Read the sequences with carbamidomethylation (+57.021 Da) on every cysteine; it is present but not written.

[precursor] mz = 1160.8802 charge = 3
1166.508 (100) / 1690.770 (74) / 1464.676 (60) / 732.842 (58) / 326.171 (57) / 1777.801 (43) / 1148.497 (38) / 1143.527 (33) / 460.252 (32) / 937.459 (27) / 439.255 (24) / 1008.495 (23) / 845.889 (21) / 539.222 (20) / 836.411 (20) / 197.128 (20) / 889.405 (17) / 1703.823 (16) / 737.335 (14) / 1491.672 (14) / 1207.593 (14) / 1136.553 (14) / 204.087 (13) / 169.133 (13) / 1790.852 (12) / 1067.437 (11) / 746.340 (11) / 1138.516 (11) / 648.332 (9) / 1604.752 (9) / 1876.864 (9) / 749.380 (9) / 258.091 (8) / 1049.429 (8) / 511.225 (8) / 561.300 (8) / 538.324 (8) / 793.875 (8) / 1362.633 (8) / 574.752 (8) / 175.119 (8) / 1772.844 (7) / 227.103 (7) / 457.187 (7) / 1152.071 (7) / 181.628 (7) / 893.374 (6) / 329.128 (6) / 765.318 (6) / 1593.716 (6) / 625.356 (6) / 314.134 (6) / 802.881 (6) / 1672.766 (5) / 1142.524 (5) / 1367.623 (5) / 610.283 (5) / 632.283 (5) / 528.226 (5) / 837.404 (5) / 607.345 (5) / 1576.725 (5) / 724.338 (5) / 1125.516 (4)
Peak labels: {"175.119": "y1 +R", "460.252": "y4 +PTS", "561.300": "y5 +T", "648.332": "y6 +S", "749.380": "y7 +T", "836.411": "y8 +S", "937.459": "y9 +T", "1008.495": "y10 +A", "1136.553": "y11 +Q", "1207.593": "y12 +A", "1367.623": "y13 +C", "1464.676": "y14 +P", "732.842": "y14^2+", "1593.716": "y15 +E", "1690.770": "y16 +P", "845.889": "y16^2+", "1777.801": "y17 +S", "889.405": "y17^2+", "1876.864": "y18 +V", "539.222": "b5", "765.318": "b7 +PE", "893.374": "b8 +Q", "1067.437": "b10 +SS", "1166.508": "b11 +V", "632.283": "b12^2+ +P", "1362.633": "b13 +V", "1491.672": "b14 +E", "746.340": "b14^2+", "1604.752": "b15 +L", "802.881": "b15^2+", "1703.823": "b16 +V", "1790.852": "b17 +S", "1672.766": "y16-18", "1049.429": "b10-18", "1148.497": "b11-18", "574.752": "b11-18^2+", "737.335": "b14-18^2+", "793.875": "b15-18^2+", "1772.844": "b17-18", "511.225": "a5", "1138.516": "a11", "169.133": "int(VP-28)", "197.128": "int(VP)", "227.103": "int(PE)", "258.091": "int(PC)", "314.134": "int(SPE)", "326.171": "int(PVE)", "329.128": "int(PCA)", "439.255": "int(PVEL)", "457.187": "int(PCAQ)", "528.226": "int(PCAQA)", "538.324": "int(PVELV)", "625.356": "int(PVELVS)"}
Top candidate: SEQGHPEQSSVPVELVSPEPCAQATSTSTPTSR - 0.99
PTMs: only the fixed ones
Elemental formula: C143H230N42O57S
Precursor mass error: +2.2 ppm
Matched intensity: 91%
Precursor neutral mass: 3479.619 Da
Order taken from the database: S1-H5, P6-E7, P30-S32

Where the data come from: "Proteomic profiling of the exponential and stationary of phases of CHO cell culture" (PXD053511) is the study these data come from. The sample material stems from Cricetulus griseus. Sample details: strain: CHO-K1GS (non-antibody producing); material: cell pellet; medium: CD FortiCHO with 4 mM L-glutamine; treatment: cycloheximide before harvest; dose: 100 µg/ml for 5 min; time: 96 h (exponential phase). Digestion protease: trypsin. Fragmentation by HCD; spectra measured on Orbitrap Eclipse.